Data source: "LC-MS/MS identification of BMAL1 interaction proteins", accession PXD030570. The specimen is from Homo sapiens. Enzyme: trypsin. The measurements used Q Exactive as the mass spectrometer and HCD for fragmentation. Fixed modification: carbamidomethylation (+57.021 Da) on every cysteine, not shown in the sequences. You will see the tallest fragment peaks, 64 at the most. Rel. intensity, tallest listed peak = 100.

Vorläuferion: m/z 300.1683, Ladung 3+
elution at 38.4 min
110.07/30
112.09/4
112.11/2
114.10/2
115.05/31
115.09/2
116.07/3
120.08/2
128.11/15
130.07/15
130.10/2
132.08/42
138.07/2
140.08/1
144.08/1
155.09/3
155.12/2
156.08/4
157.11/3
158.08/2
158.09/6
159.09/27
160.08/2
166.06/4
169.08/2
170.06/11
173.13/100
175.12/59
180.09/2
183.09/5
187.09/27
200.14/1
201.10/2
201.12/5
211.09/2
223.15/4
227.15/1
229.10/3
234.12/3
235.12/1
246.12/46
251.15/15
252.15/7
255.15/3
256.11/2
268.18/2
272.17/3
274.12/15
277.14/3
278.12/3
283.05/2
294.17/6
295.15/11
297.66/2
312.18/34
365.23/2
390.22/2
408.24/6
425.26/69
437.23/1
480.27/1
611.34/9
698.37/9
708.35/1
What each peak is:
ion	m/z
a(2)	173.13
y(3)	425.26
y(1)	175.12
int. SW-CO	246.12
y(2)	312.18
immonium H	110.07
immonium W	159.09
int. SW	274.12
int. LH	251.15
y(2)-NH3	295.15
y(5)	698.37
y(4)	611.34
p-H2O+++	294.17
y(3)-NH3	408.24
y(1)-NH3	158.09
b(2)	201.12
immonium R-NH3	112.09
int. LH-CO	223.15
y(1)-H2O	157.11
y(4)-NH3++	297.66
int. SW-H2O	256.11
int. WLH	437.23
Interpretation: SLSWLHR
Estimated confidence: 0.99
PTMs: none
Monoisotopic mass: 897.4821 Da
Matched intensity: 67%
Cleavages seen: 5 of 6
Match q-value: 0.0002
Source protein: Gem-associated protein 4 (GEMIN4, P57678)
Position in protein: 755-761
Protein's organism: Homo sapiens
Neutral mass: 897.483 Da
Residues the ladder does not order: S1-L2